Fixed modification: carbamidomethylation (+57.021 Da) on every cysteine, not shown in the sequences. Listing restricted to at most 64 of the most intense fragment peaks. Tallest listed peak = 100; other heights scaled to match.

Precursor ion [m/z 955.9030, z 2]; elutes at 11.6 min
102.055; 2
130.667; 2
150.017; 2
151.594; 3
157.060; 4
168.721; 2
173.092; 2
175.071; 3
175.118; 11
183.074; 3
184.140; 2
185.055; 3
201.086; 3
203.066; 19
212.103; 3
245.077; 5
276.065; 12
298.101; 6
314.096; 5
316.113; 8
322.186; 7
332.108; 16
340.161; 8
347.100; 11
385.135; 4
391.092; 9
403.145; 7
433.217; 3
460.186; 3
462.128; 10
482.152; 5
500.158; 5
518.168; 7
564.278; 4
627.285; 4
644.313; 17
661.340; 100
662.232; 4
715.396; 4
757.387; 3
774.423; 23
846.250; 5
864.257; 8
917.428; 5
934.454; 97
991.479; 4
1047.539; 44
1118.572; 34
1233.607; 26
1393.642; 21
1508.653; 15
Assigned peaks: 102.055 -> imm. E, 173.092 -> internal-EA-CO, 175.071 -> a2, 175.118 -> y1, 183.074 -> internal-EA-H2O, 185.055 -> b2-H2O, 201.086 -> internal-EA, 203.066 -> b2, 212.103 -> internal-PN, 245.077 -> internal-DE, 276.065 -> internal-DC, 298.101 -> internal-DEA-H2O, 314.096 -> b3-H2O, 316.113 -> internal-DEA, 322.186 -> y2, 332.108 -> b3, 340.161 -> internal-PNQ, 347.100 -> internal-ADC, 385.135 -> b4-H2O, 391.092 -> internal-DCD, 403.145 -> b4, 433.217 -> y3-NH3, 460.186 -> internal-CDAI, 462.128 -> internal-ADCD, 500.158 -> b5-H2O, 518.168 -> b5, 644.313 -> y5-NH3, 661.340 -> y5, 774.423 -> y6, 846.250 -> b8-H2O, 864.257 -> b8, 917.428 -> y7-NH3, 934.454 -> y7, 1047.539 -> y8, 1118.572 -> y9, 1233.607 -> y10, 1393.642 -> y11, 1508.653 -> y12
Suggested sequence: SDEADCDAICLPNQFR
Confidence: 99%
Modifications: only the fixed ones | Elemental formula: C77H119N23O30S2 | Explained intensity: 93% | Bond coverage: 12 of 15 | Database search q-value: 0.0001 | Order not fixed by the main ion series: S1-D2, P12-Q14

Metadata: Sample conditions: material: cells. Proteins were proteolysed with trypsin. Source instrument: Orbitrap Fusion Lumos.